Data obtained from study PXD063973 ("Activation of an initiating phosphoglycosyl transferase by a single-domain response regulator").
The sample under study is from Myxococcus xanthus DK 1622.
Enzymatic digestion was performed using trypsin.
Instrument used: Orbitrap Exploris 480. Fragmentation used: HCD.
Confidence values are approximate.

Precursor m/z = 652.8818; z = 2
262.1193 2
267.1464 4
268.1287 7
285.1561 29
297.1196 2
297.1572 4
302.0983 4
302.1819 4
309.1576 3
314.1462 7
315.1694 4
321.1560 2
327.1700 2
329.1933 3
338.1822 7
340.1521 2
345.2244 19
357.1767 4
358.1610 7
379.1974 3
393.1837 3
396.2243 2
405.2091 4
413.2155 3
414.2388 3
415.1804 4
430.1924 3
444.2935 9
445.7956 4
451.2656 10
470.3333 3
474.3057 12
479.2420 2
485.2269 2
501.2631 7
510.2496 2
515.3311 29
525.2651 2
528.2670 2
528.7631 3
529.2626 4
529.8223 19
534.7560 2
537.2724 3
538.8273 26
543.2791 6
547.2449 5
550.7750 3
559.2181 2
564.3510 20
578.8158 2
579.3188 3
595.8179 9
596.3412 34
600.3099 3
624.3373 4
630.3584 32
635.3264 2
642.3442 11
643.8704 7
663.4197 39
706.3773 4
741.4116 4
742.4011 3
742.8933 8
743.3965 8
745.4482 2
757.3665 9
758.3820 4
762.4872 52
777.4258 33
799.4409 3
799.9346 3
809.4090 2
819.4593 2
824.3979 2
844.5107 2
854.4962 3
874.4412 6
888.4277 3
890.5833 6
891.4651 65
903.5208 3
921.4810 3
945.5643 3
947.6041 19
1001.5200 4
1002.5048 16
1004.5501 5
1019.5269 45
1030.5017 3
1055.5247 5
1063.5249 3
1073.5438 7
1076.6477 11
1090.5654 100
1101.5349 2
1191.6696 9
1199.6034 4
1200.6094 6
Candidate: IDEGKVVLLYR
Reliability: 99%
Other contenders: none close
Formula: C60H101N15O17 | Theoretical neutral mass: 1303.7500 Da | Precursor error: -0.7 ppm | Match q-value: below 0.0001 | Protein match: exoribonuclease II (MXAN_0024, Q1DGB6) | Position in protein: 123-133 | Protein's organism: Myxococcus xanthus | Measured neutral mass: 1303.749 Da
Peak annotations:
mz,ion
302.0983,internal DEG
321.1560,y2-NH3
338.1822,y2
340.1521,b3-H2O
358.1610,b3
415.1804,b4
430.1924,internal DEGK
445.7956,y7 2+
451.2656,y3
474.3057,y8 2+
525.2651,b5-H2O
529.8223,y9-H2O 2+
538.8273,y9 2+
543.2791,b5
564.3510,y4
596.3412,y10 2+
624.3373,b6-H2O
642.3442,b6
663.4197,y5
741.4116,b7
762.4872,y6
854.4962,b8
890.5833,y7
947.6041,y8
1076.6477,y9
1191.6696,y10
Another precursor seems to contribute: NVAQNFDAVVAR [z=2] - b3 285.1561, y3 345.2244, b4 413.2155, y4 444.2935, y5 515.3311, y6 630.3584, y7 777.4258, y8 891.4651, y9 1019.5269, y10 1090.5654